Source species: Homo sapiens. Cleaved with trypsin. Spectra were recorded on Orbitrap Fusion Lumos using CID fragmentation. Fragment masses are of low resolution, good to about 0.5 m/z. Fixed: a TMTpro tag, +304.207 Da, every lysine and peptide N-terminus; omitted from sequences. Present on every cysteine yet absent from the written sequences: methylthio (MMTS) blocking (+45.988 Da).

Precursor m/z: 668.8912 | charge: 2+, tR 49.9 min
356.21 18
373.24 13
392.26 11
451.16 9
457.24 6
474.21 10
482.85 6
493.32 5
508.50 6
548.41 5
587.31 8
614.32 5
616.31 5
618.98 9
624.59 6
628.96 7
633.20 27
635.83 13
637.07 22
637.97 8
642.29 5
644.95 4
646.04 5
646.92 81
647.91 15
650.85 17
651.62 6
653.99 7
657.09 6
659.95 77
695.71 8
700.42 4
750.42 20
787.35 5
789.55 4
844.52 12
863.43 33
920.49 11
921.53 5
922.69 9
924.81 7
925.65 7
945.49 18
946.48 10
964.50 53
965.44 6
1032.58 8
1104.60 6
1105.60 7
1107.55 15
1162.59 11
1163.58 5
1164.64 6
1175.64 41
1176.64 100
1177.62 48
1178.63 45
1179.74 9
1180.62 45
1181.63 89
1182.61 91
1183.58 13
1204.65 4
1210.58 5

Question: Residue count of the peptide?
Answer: 10 amino acid residues.

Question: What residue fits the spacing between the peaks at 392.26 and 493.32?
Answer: The gap amounts to 101.06; the matching residue is threonine (T) at residue mass 101.05.

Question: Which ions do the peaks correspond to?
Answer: 373.24 (y_3 +PTR), 474.21 (y_4 +T), 587.31 (y_5 +L), 700.42 (y_6 +L), 787.35 (y_7 +S), 844.52 (y_8 +G), 945.49 (y_9 +T), 392.26 (b_1 +S), 493.32 (b_2 +T), 750.42 (b_5 +GSL), 863.43 (b_6 +L), 964.50 (b_7 +T), 1162.59 (b_9 +PT), 356.21 (y_3-NH3), 457.24 (y_4-NH3), 659.95 (prec-H2O 2+), 965.44 (b_7 isotope), 1163.58 (b_9 isotope)

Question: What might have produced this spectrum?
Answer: STGSLLTPTR
Reliability: confident, 99%
Other candidates: none close

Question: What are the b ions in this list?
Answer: b1, b2, b5, b6, b7 and b9.

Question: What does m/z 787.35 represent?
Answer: Ion: y_7. m/z: 787.35. Corresponds to the last 7 residues (SLLTPTR), charge 1+.

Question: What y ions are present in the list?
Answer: y3, y4, y5, y6, y7, y8 and y9.

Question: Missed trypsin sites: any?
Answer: No site was missed.